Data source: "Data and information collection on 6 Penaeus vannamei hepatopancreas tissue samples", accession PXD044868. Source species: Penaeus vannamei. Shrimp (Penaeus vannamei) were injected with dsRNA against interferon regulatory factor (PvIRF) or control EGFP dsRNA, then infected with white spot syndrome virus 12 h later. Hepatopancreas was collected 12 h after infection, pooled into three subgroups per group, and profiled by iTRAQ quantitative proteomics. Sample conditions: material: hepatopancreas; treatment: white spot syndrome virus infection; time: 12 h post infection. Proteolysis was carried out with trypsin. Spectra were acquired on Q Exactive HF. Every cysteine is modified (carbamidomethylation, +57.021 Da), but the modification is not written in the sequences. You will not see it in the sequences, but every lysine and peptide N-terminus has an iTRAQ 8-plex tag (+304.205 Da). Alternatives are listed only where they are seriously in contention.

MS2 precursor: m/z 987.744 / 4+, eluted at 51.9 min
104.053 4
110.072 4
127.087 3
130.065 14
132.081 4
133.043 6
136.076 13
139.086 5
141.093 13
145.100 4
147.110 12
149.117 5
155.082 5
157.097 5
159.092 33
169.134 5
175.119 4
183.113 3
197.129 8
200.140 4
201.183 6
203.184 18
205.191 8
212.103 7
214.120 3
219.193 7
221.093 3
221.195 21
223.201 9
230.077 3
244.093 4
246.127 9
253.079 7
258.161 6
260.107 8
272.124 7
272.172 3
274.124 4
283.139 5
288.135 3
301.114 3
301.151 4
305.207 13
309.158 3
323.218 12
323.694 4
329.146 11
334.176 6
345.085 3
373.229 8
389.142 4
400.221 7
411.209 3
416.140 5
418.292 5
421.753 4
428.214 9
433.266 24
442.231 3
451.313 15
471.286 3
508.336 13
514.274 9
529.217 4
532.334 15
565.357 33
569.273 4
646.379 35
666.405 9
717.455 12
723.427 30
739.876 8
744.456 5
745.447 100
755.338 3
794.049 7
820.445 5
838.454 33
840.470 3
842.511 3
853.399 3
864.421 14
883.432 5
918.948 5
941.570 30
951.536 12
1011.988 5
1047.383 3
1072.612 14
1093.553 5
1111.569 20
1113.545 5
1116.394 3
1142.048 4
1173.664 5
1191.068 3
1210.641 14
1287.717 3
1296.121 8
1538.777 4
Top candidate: QVNVPVMTNNDCDSVYGIVGDGVVCIDGTGGK (prob. 99%)
Calculated mass: 3946.9324 Da | Intensity explained: 55% | Bonds covered: 19 of 31 | Precursor neutral mass: 3946.947 Da
Matched peaks:
  104.053 Imm-M
  133.043 Imm-C(cam)
  136.076 Imm-Y
  157.097 internal-VG
  169.134 internal-VP-CO
  197.129 internal-VP
  214.120 internal-VN
  221.093 internal-YG
  230.077 internal-ND
  260.107 internal-VC
  272.124 internal-VGD
  329.146 internal-VGDG
  334.176 internal-YGI
  433.266 b1
  451.313 y1
  508.336 y2
  532.334 b2
  565.357 y3
  646.379 b3
  666.405 y4
  717.455 a4
  723.427 y5
  745.447 b4
  820.445 y6-H2O
  838.454 y6
  842.511 b5
  941.570 b6
  951.536 y7
  1072.612 b7
  1093.553 y8-H2O
  1111.569 y8
  1173.664 b8
  1210.641 y9
  1287.717 b9
  1538.777 y13